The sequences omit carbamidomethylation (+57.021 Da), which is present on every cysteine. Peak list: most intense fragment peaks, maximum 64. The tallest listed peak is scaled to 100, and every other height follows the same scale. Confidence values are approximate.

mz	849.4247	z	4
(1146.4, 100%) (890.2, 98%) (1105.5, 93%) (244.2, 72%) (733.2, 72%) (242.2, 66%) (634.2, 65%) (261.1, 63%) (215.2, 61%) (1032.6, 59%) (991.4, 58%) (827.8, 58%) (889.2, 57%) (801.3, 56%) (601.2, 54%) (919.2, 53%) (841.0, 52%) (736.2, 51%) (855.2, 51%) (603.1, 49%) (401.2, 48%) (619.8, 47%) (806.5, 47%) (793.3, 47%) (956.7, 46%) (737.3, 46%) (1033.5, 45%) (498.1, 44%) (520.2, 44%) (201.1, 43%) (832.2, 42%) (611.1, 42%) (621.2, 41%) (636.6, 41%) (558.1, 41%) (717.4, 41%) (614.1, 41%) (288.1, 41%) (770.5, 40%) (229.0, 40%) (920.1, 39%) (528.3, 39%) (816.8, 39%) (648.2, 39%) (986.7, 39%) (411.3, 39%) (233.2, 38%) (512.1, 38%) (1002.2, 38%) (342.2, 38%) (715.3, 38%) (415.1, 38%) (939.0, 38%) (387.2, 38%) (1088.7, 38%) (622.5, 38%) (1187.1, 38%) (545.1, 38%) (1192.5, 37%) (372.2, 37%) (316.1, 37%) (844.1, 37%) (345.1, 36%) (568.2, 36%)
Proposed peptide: TGELFGVTDALPMWVADMDFRAPEAITEALK 60%; else other 40%
Precursor neutral mass: 3393.670 Da
Fragment matches: y2-H2O = 242.2 | b3 = 288.1 | b4 = 401.2 | y17++ = 939.0 | b10 = 991.4 | y20++ = 1146.4

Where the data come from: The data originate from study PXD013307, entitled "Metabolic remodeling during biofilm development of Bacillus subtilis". Sample origin: Bacillus subtilis subsp. subtilis NCIB 3610 = ATCC 6051 = DSM 10. Recorded for this sample: strain: NCIB 3610; material: pellicle biofilm cells; time: 32 h. Proteolysis: trypsin. The experiment used HCD for fragmentation. Low-resolution MS/MS; allow 0.5 m/z on fragment masses.